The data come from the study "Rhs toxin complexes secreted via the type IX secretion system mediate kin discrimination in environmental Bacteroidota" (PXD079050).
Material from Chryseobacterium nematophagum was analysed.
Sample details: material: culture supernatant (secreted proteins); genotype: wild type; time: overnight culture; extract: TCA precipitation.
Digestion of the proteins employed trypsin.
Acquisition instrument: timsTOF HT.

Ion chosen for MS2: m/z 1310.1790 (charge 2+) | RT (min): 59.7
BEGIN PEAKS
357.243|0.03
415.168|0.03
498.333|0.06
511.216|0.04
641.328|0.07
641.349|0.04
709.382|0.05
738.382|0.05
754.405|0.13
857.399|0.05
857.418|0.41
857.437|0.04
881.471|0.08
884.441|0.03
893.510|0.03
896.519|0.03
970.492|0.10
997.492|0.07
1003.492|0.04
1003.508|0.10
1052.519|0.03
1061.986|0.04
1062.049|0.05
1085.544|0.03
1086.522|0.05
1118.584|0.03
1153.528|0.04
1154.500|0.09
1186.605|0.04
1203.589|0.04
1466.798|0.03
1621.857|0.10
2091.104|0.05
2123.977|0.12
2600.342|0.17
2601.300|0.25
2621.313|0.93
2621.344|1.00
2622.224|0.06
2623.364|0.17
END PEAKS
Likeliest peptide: NLNDALIQN(+0.98)PNLLVDIPC(+57.02)NELPK with an M+1 precursor
Match confidence: possible
Close rivals: NLNDALIQ(+0.98)NPNLLVDIPC(+57.02)NELPK with an M+1 precursor (unlikely)
Protein match: Uncharacterized protein (D1632_12735, A0A3M7L8Y0) | Neutral mass: 2618.343 Da (M+1 peak)
Fragment matches (top candidate):
- y3, 357.243
- b5-NH3, 511.216
- b6, 641.328
- b7, 754.405
- y7, 857.418
- y8, 970.492
- b9, 997.492
- y9, 1085.544
- y14, 1621.857
- y18, 2091.104